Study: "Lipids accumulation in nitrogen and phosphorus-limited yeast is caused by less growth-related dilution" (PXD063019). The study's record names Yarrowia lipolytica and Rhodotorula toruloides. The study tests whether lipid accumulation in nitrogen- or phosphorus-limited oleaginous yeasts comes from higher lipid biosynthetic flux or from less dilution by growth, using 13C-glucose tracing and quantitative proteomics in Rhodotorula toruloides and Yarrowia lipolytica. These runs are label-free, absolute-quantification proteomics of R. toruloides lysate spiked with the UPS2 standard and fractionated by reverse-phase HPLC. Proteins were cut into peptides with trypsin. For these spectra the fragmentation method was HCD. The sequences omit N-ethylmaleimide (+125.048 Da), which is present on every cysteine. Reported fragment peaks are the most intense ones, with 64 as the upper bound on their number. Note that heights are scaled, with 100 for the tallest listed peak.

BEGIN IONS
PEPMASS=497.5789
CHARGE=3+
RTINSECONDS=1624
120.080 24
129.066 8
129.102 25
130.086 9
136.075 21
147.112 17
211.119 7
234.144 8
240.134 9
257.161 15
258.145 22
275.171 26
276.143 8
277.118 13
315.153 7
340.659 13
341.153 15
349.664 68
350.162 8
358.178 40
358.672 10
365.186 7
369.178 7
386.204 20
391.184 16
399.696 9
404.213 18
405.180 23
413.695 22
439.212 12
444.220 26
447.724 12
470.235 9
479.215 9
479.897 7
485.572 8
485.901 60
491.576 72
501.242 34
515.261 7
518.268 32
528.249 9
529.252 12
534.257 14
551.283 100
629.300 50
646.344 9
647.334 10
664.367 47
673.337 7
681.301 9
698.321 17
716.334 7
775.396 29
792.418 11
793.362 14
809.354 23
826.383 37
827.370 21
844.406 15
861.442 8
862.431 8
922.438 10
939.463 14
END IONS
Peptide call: ARTDGQSQ(-nh3)IFEQK
Chance of being right: 90%
Mods: ammonia loss on Q8 | Formula: C63H99N19O23 | Theoretical neutral mass: 1489.7161 Da | Matched intensity: 64% | Backbone bonds with an ion: 9 of 12 | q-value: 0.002 | Source protein: PapD-like protein (FGENESH: predicted gene_14.173, A0A0K3CPZ4) | Species: Rhodotorula toruloides | Precursor neutral mass: 1489.715 Da | Residues the ladder does not order: A1-D4
Peak annotations: 551.283 y4, 491.576 prec-H2O³⁺, 349.664 b7-H2O²⁺, 629.300 b6, 664.367 y5, 501.242 b5, 775.396 y6, 444.220 b4, 275.171 y2, 129.102 y1-H2O, 120.080 imm. F, 809.354 b8-H2O, 405.180 b8-H2O²⁺, 258.145 y2-NH3, 827.370 b8, 386.204 y3-H2O, 404.213 y3, 698.321 b7-H2O, 147.112 y1, 257.161 y2-H2O, 844.406 y7-H2O, 534.257 y4-NH3, 277.118 int(FE), 647.334 y5-NH3, 358.672 b7²⁺, 922.438 b9-H2O, 130.086 y1-NH3, 350.162 b7-NH3²⁺, 276.143 y4²⁺, 862.431 y7, 716.334 b7, 211.119 b2-NH3, 515.261 y9-H2O²⁺, 315.153 b6²⁺